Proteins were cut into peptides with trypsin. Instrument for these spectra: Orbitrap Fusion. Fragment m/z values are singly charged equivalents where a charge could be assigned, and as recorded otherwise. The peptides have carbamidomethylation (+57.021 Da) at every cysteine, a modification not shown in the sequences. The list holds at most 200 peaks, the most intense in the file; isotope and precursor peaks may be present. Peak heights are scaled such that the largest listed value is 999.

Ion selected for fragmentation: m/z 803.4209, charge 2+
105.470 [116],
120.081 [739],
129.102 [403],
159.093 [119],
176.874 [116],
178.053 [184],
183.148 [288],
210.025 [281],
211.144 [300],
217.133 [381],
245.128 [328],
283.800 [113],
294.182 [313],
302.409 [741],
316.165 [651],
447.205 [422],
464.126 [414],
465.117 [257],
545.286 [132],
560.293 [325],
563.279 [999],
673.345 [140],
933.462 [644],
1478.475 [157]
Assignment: IPFAMIGAELPGDFK
Probability: 0.90
Modifications: none
Chemical formula: C76H116N16O20S
Theoretical neutral mass: 1604.8273 Da
Bonds covered: 5 of 14
Observed mass: 1604.827 Da
Order not fixed by the main ion series: I1-P2, F3-M5, G7-L10, P11-D13, F14-K15
Fragment assignments:
ion	m/z
y2	294.182
y5	563.279
y9	933.462
b2	211.144
b5	560.293
y1-H2O	129.102
a2	183.148
internal PF-CO	217.133
internal PF	245.128
internal PFA	316.165
internal PFAM	447.205
F immonium	120.081